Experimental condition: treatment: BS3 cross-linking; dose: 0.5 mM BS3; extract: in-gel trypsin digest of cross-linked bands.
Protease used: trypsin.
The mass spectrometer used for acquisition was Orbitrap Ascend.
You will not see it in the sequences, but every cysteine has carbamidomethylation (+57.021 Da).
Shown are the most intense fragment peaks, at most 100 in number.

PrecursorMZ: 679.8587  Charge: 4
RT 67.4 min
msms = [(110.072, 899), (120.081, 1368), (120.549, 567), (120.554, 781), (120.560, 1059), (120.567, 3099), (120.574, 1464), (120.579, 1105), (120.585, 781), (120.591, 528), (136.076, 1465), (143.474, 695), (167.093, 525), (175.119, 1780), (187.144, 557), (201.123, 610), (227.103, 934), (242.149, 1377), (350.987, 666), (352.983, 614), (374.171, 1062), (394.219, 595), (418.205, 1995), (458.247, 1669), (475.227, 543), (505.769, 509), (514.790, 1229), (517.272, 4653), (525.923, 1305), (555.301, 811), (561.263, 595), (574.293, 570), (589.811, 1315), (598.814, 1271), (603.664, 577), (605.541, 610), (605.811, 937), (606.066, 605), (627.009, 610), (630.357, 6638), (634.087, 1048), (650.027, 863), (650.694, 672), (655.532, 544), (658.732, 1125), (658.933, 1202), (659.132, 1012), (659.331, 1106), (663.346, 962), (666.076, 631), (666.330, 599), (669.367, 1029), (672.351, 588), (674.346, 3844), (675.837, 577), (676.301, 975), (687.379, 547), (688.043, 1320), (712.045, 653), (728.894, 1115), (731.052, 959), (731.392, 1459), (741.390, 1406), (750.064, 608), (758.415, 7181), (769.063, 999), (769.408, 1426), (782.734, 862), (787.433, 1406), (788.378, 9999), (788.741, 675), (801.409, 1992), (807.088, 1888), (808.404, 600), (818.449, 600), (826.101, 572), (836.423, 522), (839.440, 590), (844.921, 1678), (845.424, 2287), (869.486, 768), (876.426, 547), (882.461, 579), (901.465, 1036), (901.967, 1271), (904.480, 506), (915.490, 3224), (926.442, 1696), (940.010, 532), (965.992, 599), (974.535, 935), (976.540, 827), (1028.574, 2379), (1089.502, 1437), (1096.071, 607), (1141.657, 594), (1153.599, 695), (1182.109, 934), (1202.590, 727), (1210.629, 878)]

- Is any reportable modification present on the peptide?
  None to report.

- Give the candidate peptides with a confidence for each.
  SRTDTIIQLLPEFLYHLSNGNER
How sure: firm, 99%
Lower-ranked matches: none

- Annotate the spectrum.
  175.119 (y1), 418.205 (y3), 475.227 (y4), 676.301 (y6), 926.442 (y8), 1089.502 (y9), 1202.590 (y10), 788.378 (y13²⁺), 525.923 (y13³⁺), 844.921 (y14²⁺), 901.465 (y15²⁺), 561.263 (b5), 674.346 (b6), 787.433 (b7), 394.219 (b7²⁺), 915.490 (b8), 458.247 (b8²⁺), 1028.574 (b9), 514.790 (b9²⁺), 1141.657 (b10), 666.330 (y11-H2O²⁺), 374.171 (int. PEF), 110.072 (H immonium), 120.081 (F immonium), 136.076 (Y immonium), 845.424 (y14²⁺ iso1), 901.967 (y15²⁺ iso1)

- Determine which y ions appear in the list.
  y1, y3, y4, y6, y8, y9, y10, y13, y14 and y15.